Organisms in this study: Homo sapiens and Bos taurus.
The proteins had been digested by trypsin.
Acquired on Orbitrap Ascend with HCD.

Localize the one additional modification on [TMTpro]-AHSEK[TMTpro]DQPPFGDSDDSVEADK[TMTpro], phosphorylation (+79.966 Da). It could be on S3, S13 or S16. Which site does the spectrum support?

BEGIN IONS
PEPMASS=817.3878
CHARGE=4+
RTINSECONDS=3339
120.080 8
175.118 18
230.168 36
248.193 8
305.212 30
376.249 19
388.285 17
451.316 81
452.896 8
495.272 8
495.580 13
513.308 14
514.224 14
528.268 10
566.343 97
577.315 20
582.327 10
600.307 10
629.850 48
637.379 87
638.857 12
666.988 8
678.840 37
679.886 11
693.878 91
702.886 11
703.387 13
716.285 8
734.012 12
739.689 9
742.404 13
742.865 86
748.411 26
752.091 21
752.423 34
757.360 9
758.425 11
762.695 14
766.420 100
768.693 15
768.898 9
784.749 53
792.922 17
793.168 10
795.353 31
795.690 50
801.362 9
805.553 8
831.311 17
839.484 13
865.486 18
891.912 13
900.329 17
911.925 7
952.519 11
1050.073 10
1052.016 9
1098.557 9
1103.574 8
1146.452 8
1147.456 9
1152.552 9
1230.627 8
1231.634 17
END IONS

The location is S3: [TMTpro]-AHS[Phospho]EK[TMTpro]DQPPFGDSDDSVEADK[TMTpro]. S3, not S13, is consistent with b6++ at 678.840, b7++ at 742.865 and y14++ at 891.912. Looking at b6++ at 678.840, b7++ at 742.865 and y14++ at 891.912, the match is with S3, not with S16.

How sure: 99%
Assigned peaks: {"y4": 766.42, "y2": 566.34, "b7-H3PO4++": 693.88, "y3": 637.38, "b7++": 742.87, "y1": 451.32, "b6-H3PO4++": 629.85, "b6++": 678.84, "tag ion": 305.21, "y4-H2O": 748.41, "b1": 376.25, "y5": 865.49, "internal-PPFGD": 514.22, "b2": 513.31, "b8-H3PO4++": 742.40, "y14++": 891.91, "b7+++": 495.58, "b14+++": 734.01, "y6": 952.52, "b3-H3PO4": 582.33, "b16-H3PO4++": 1152.55, "b16+++": 801.36, "immonium F": 120.08, "b6+++": 452.90}